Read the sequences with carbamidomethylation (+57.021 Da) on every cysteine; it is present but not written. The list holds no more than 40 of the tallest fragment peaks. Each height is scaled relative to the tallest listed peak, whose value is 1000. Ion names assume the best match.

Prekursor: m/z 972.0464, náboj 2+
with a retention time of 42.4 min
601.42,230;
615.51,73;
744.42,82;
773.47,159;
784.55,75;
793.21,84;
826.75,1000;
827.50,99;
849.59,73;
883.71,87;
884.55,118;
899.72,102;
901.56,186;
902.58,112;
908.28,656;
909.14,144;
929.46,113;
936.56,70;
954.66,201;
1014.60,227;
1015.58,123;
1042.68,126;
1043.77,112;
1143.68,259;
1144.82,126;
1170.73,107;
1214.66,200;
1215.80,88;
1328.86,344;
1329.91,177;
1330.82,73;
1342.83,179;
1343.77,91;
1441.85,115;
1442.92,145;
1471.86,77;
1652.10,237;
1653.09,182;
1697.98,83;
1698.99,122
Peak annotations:
- y_5, 601.42
- y_7 +GD, 773.47
- y_8 +Q, 901.56
- y_9 +I, 1014.60
- y_10 +E, 1143.68
- y_11 +A, 1214.66
- y_12 +N, 1328.86
- y_13 +L, 1441.85
- y_15 +PL, 1652.10
- y_15++, 826.75
- y_16++ +Y, 908.28
- b_5, 615.51
- b_8 +NAE, 929.46
- b_9 +I, 1042.68
- b_10 +Q, 1170.73
- b_12 +GD, 1342.83
- b_13 +E, 1471.86
- b_14++ +L, 793.21
- b_15 +I, 1697.98
- b_15++, 849.59
- y_8-NH3, 884.55
- y_8 iso1, 902.58
- y_9 iso1, 1015.58
- y_10 iso1, 1144.82
- y_11 iso1, 1215.80
- y_12 iso1, 1329.91
- b_12 iso1, 1343.77
- y_15 iso1, 1653.09
Rank 1: KYPLLNAEIQGDELIVK - firm
Chemical formula: C89H147N21O27
Mass error: +0.4 ppm
Share of listed intensity explained: 81%
Cleavages seen: 13 of 16
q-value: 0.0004
Protein match: Dihydrolipoyllysine-residue succinyltransferase component of 2-oxoglutarate dehydrogenase complex (odhB, P16263)
Position in protein: 259-275
Observed mass: 1942.078 Da
Order not shown by the fragments: P3-L4, G11-D12, V16-K17

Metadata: The sample material stems from Bacillus subtilis subsp. subtilis str. 168. The sample: strain: 168 trp+; material: cells (intracellular proteins); extract: Lys-C digest; method: LTQ Orbitrap Elite, CID. Note that fragmentation was by CID. Fragment m/z values are accurate only to about 0.5.